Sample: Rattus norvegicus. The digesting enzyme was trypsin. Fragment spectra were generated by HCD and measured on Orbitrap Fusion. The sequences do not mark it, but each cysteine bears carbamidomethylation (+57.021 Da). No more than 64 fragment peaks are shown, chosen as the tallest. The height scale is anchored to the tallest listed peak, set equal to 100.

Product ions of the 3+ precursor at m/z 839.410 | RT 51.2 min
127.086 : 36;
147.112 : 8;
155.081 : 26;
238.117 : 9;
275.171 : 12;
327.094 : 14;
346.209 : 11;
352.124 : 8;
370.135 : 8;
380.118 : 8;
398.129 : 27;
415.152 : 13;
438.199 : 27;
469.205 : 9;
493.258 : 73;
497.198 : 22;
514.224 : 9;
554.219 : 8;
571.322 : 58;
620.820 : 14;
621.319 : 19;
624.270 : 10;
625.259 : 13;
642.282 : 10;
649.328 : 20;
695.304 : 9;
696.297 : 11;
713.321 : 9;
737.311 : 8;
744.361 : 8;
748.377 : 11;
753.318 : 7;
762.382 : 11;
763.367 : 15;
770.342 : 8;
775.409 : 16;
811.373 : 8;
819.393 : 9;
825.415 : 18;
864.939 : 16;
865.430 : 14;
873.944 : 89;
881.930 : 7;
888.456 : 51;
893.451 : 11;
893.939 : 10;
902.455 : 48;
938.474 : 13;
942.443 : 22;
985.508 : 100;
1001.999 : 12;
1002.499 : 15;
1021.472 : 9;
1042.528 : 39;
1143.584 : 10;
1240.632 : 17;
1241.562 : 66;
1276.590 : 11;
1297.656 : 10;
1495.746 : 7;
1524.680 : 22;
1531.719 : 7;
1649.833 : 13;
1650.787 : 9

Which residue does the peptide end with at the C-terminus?
Lysine, symbol K.

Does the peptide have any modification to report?
The answer is yes: oxidation on P21.

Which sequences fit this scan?
* GNDGAVGAAGPPGPTGPTGPP[Oxidation]GFPGAAGAK, 0.90

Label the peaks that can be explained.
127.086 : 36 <int GP-28>;
147.112 : 8 <y1>;
155.081 : 26 <int GP>;
238.117 : 9 <?>;
275.171 : 12 <y3>;
327.094 : 14 <b4-17>;
346.209 : 11 <y4>;
352.124 : 8 <?>;
370.135 : 8 <?>;
380.118 : 8 <?>;
398.129 : 27 <b5-17>;
415.152 : 13 <b5>;
438.199 : 27 <?>;
469.205 : 9 <?>;
493.258 : 73 <y11(2+)>;
497.198 : 22 <b6-17>;
514.224 : 9 <b6>;
554.219 : 8 <b7-17>;
571.322 : 58 <y7>;
620.820 : 14 <y14(2+)>;
621.319 : 19 <y14(2+) 13C>;
624.270 : 10 <b8-18>;
625.259 : 13 <b8-17>;
642.282 : 10 <b8>;
649.328 : 20 <y15(2+)>;
695.304 : 9 <b9-18>;
696.297 : 11 <b9-17>;
713.321 : 9 <b9>;
737.311 : 8 <?>;
744.361 : 8 <?>;
748.377 : 11 <y17(2+)>;
753.318 : 7 <b10-17>;
762.382 : 11 <?>;
763.367 : 15 <?>;
770.342 : 8 <b10>;
775.409 : 16 <y9>;
811.373 : 8 <?>;
819.393 : 9 <?>;
825.415 : 18 <y19(2+)>;
864.939 : 16 <y20-18(2+)>;
865.430 : 14 <y20-17(2+)>;
873.944 : 89 <y20(2+)>;
881.930 : 7 <?>;
888.456 : 51 <y10>;
893.451 : 11 <y21-18(2+)>;
893.939 : 10 <y21-17(2+)>;
902.455 : 48 <y21(2+)>;
938.474 : 13 <?>;
942.443 : 22 <?>;
985.508 : 100 <y11>;
1001.999 : 12 <y24(2+)>;
1002.499 : 15 <y24(2+) 13C>;
1021.472 : 9 <b13>;
1042.528 : 39 <y12>;
1143.584 : 10 <y13>;
1240.632 : 17 <y14>;
1241.562 : 66 <?>;
1276.590 : 11 <b16>;
1297.656 : 10 <y15>;
1495.746 : 7 <y17>;
1524.680 : 22 <?>;
1531.719 : 7 <b19>;
1649.833 : 13 <y19>;
1650.787 : 9 <?>